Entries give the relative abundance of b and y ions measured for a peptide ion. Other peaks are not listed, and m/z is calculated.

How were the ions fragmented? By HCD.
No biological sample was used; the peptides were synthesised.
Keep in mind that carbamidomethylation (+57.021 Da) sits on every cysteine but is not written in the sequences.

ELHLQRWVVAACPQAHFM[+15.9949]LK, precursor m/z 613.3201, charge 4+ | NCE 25
147.113 20 y1
243.134 10 b2
380.193 30 b3
482.262 20 b7^2
494.258 20 y8^2
531.796 50 b8^2
574.273 20 y9^2
609.792 20 y10^2
610.648 20 y15^3
616.849 10 b10^2
645.310 30 y11^2
652.367 20 b11^2
653.334 60 y16^3
691.029 80 y17^3
691.360 100 y5
694.844 90 y12^2
732.382 20 b12^2
736.715 70 y18^3
762.397 20 y6
890.455 10 y7
987.508 20 y8

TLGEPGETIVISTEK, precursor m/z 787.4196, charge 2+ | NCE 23
215.139 34 b2
272.160 11 b3
377.203 1 y3
401.203 60 b4
464.235 8 y4
498.256 1 b5
577.319 5 y5
587.322 51 y11^2
651.843 3 y12^2
676.388 5 y6
680.354 10 y13^2
684.320 4 b7
736.896 3 y14^2
789.472 3 y7
890.519 5 y8
898.452 1 b9
997.520 1 b10
1019.562 1 y9
1076.583 4 y10
1110.604 3 b11
1173.636 100 y11
1302.679 1 y12
1359.700 18 y13

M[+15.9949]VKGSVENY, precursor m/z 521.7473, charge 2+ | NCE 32
182.081 100 y1
247.111 16 b2
296.124 22 y2
374.189 7 b7^2
375.206 11 b3
432.228 7 b4
519.260 27 b5
618.328 64 b6
747.371 51 b7
796.384 4 y7
861.413 27 b8

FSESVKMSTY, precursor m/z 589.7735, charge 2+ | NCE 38
182.081 100 y1
235.108 45 b2
283.129 28 y2
451.182 9 b4
629.296 75 y5
728.365 12 y6
809.386 7 b7
815.397 24 y7
944.439 10 y8
1031.471 17 y9

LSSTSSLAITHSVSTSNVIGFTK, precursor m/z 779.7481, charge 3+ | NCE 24
201.123 40 b2
248.160 5 y2
288.155 4 b3
389.203 2 b4
395.229 2 y3
452.250 9 y4
476.235 1 b5
483.766 1 y9^2
527.282 1 y10^2
549.793 1 b11^2
565.334 10 y5
593.309 4 b12^2
642.843 3 b13^2
664.403 3 y6
676.351 1 b7
686.359 3 b14^2
688.862 5 y13^2
739.386 12 y14^2
747.388 2 b8
778.446 3 y7
780.399 15 b16^2
795.928 8 y15^2
831.446 31 y16^2
837.421 1 b17^2
865.478 7 y8
886.955 2 b18^2
887.989 19 y17^2
931.505 32 y18^2
966.525 10 y9
975.021 51 y19^2
1025.544 33 y20^2
1053.557 30 y10
1069.060 100 y21^2
1112.576 59 y22^2
1152.626 4 y11
1239.658 8 y12
1284.679 1 b13
1376.717 2 y13
1477.765 4 y14
1590.849 1 y15

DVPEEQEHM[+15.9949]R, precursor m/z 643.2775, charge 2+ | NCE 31
175.119 2 y1
215.103 4 b2
322.154 3 y2
423.182 3 y6^2
459.213 5 y3
487.703 3 y7^2
536.230 100 y8^2
585.764 3 y9^2
588.256 4 y4
716.314 6 y5
827.342 1 b7
845.357 11 y6
974.400 6 y7
1071.452 16 y8

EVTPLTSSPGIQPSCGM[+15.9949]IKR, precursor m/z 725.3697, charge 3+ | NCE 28
175.119 6 y1
229.118 31 b2
303.214 2 y2
330.166 15 b3
482.739 19 y8^2
546.768 2 y9^2
620.355 2 y5
631.821 2 y11^2
680.347 40 y12^2
723.863 19 y13^2
767.379 28 y14^2
780.385 5 y6
817.903 62 y15^2
867.418 5 y7
874.445 15 y16^2
922.971 100 y17^2
964.470 56 y8
973.495 22 y18^2
1092.529 10 y9
1359.687 11 y12

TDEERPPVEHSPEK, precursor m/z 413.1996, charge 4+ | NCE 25
147.113 9 y1
217.082 24 b2
230.624 2 y4^2
276.155 1 y2
299.153 9 y5^2
316.138 1 b5^2
346.124 1 b3
363.674 3 y6^2
364.664 1 b6^2
373.208 13 y3
392.544 3 y10^3
397.519 2 b10^3
435.558 16 y11^3
460.240 14 y4
461.735 3 y8^2
478.572 43 y12^3
510.261 7 y9^2
516.914 100 y13^3
527.246 1 b9^2
588.312 5 y10^2
595.775 2 b10^2
597.299 8 y5
652.833 21 y11^2
687.818 1 b12^2
726.342 8 y6
825.410 2 y7
1053.485 2 b9

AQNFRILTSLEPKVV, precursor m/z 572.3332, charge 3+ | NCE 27
118.086 7 y1
173.128 4 y3^2
200.103 37 b2
217.155 6 y2
309.161 9 b5^2
314.146 5 b3
342.718 2 y6^2
345.250 4 y3
365.703 12 b6^2
386.234 2 y7^2
422.245 10 b7^2
436.758 7 y8^2
442.302 66 y4
472.769 9 b8^2
516.285 8 b9^2
571.345 19 y5
572.827 7 b10^2
617.315 9 b5
627.893 4 y11^2
637.349 3 b11^2
684.429 15 y6
701.427 12 y12^2
730.399 25 b6
758.448 100 y13^2
771.461 24 y7
799.457 11 b14^2
822.478 5 y14^2
843.484 16 b7
872.509 33 y8
944.531 10 b8
985.593 2 y9
1031.563 9 b9
1144.647 4 b10
1273.690 7 b11

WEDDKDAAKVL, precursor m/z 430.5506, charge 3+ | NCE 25
132.102 37 y1
231.170 27 y2
251.173 2 y5^2
308.687 4 y6^2
316.129 11 b2
337.643 2 b5^2
359.265 12 y3
372.734 13 y7^2
395.156 3 b6^2
430.248 77 y8^2
430.302 17 y4
431.156 4 b3
487.761 48 y9^2
501.340 25 y5
530.241 2 b9^2
546.183 3 b4
552.283 100 y10^2
579.775 8 b10^2
616.366 30 y6
674.278 4 b5
789.305 2 b6
931.379 2 b8

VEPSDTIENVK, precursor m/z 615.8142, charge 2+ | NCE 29
147.113 4 y1
229.118 5 b2
360.224 3 y3
489.267 4 y4
501.759 100 y9^2
602.351 4 y5
703.398 6 y6
818.425 12 y7
905.457 22 y8
1002.510 33 y9